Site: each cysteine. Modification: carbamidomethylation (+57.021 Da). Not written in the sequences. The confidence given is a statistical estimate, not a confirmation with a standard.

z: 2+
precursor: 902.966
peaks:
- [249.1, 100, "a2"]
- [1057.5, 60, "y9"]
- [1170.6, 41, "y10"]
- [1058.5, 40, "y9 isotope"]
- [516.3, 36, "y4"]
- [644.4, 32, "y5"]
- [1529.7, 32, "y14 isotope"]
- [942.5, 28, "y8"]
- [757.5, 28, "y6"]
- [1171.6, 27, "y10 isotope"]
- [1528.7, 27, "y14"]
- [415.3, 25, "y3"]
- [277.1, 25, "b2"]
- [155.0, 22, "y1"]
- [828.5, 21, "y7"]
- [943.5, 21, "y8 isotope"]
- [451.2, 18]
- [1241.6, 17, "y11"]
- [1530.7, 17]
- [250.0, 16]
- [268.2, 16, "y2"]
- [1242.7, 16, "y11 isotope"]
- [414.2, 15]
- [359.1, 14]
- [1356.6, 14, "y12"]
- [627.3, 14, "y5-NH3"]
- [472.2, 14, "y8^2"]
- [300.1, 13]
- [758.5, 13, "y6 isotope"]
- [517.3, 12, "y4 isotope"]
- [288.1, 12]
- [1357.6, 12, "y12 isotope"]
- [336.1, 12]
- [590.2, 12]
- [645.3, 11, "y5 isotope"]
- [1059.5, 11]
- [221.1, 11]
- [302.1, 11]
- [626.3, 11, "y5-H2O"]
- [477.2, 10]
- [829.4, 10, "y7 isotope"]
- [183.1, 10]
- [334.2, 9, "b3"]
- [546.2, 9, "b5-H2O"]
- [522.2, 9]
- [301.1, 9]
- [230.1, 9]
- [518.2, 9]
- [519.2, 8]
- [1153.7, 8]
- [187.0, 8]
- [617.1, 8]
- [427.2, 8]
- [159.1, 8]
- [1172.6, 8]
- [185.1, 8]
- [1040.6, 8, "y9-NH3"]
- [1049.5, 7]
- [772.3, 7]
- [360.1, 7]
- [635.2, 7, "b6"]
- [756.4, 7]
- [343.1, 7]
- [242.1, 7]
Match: LYGDDALDNALQTFIK[+8.0142] - 99%
Mods: a heavy SILAC label on K16
Formula: C75[13C]6H125N17[15N]2O27
Theoretical neutral mass: 1803.9134 Da
From protein: Exportin-7 (XPO7, Q9UIA9)
Residues: 855-870
Protein's organism: Homo sapiens
Measured neutral mass: 1803.917 Da

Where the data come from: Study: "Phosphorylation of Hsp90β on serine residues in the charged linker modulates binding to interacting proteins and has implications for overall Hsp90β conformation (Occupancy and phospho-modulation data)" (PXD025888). Origin (species): Homo sapiens. What were the spectra measured on? Orbitrap Fusion. Fragment masses are of low resolution, good to about 0.5 m/z.